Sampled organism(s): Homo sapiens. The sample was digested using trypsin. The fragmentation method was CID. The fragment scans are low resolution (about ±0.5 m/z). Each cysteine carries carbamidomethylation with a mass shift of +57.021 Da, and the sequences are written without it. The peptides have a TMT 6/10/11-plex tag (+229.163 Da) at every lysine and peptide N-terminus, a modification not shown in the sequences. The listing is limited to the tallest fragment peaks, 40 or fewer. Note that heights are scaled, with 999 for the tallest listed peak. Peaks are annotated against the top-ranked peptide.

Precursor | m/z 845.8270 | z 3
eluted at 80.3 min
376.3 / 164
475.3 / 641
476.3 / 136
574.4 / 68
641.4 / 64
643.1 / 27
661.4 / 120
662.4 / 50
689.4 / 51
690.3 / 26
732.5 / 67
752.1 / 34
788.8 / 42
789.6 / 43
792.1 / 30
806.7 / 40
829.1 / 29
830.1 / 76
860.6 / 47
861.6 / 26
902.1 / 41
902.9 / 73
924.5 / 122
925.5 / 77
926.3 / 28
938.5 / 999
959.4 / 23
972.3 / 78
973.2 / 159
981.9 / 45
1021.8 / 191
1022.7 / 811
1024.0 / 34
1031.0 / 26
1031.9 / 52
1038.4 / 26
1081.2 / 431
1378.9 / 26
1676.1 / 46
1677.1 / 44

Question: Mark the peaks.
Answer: y1 = 376.3, y2 = 475.3, y2 iso1 = 476.3, y3 = 574.4, b4 = 641.4, y4 = 661.4, y4 iso1 = 662.4, b10++ = 689.4, y5 = 732.5, y13++ = 806.7, y6 = 860.6, y6 iso1 = 861.6, b6 = 924.5, b6 iso1 = 925.5, b15++ = 938.5, b17-H2O++ or b7 = 1021.8, b17++ = 1031.0, b13 = 1676.1, b13 iso1 = 1677.1

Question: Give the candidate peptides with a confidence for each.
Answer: LLGQPWPLNEAQVQASVVK, secure

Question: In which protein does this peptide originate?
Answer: Treacle protein (TCOF1, Q13428), residues 1299 to 1317.

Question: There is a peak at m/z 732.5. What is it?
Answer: m/z 732.5 is y5: the last 5 residues (ASVVK), charge 1+.

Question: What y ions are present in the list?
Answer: y1, y2, y3, y4, y5, y6 and y13.